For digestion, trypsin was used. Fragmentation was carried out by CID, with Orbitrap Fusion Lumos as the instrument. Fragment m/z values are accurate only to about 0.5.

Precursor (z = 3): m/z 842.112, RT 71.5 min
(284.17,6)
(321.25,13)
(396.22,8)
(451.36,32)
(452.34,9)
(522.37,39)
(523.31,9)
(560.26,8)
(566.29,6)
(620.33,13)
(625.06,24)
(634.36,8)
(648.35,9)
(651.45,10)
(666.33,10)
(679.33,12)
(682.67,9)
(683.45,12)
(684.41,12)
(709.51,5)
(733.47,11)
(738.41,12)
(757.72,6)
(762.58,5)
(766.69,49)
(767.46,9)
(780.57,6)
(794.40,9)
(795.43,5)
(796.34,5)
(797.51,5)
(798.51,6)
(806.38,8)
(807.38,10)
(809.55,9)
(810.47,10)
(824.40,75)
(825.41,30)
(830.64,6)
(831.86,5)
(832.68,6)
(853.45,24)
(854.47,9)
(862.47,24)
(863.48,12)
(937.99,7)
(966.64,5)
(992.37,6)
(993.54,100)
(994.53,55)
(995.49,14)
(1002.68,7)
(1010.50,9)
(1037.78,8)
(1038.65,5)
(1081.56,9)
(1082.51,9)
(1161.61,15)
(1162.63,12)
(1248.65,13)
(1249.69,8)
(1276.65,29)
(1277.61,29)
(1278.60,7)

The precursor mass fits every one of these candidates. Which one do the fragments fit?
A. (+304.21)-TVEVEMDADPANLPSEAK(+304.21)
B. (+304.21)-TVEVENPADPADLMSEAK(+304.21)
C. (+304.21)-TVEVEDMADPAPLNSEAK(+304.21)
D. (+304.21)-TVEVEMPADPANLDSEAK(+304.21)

Option D.

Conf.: 0.99
Peaks accounted for: y1+ +K(+304.21) (451.36); y2+ +A (522.37); y3+ +E (651.45); y4+ +S (738.41); y5+ +D (853.45); y6+ +L (966.64); y9+ +PAN (1248.65); y9++ (625.06); y10++ +D (682.67); y12++ +PA (766.69); y16++ (1010.50); b3+ +(+304.21)-TVE (634.36); b4+ +V (733.47); b5+ +E (862.47); b6+ +M (993.54); b8+ +PA (1161.61); b9+ +D (1276.65); b17++ (1037.78); y1+ isotope (452.34); y2+ isotope (523.31); y5+ isotope (854.47); b5+ isotope (863.48); b6+ isotope (994.53); b8+ isotope (1162.63); y9+ isotope (1249.69); b9+ isotope (1277.61)